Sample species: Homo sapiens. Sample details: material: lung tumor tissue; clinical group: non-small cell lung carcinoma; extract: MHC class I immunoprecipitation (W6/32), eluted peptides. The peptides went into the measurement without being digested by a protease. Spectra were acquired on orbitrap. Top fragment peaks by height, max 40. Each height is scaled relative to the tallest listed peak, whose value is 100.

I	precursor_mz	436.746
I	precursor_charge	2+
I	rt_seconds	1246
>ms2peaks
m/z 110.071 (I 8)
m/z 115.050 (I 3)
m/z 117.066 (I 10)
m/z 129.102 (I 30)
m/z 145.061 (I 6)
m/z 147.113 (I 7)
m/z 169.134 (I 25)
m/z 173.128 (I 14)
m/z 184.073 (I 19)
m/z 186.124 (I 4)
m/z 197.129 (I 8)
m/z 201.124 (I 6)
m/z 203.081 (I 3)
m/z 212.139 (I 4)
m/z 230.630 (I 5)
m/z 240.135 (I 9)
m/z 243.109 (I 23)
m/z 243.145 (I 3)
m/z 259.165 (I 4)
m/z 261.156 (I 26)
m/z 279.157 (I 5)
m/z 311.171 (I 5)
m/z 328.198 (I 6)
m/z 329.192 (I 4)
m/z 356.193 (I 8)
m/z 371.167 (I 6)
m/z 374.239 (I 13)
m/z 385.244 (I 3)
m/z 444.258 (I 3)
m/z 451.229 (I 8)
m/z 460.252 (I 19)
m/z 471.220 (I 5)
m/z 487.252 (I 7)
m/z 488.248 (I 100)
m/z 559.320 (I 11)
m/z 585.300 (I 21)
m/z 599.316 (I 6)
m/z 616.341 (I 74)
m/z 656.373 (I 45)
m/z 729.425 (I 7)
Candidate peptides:
- HRGHPVGL, probability 75%
Precursor neutral mass: 871.477 Da
Marked peaks: 110.071 imm H, 385.244 y4, 460.252 a4, 471.220 b4-NH3, 488.248 b4, 585.300 b5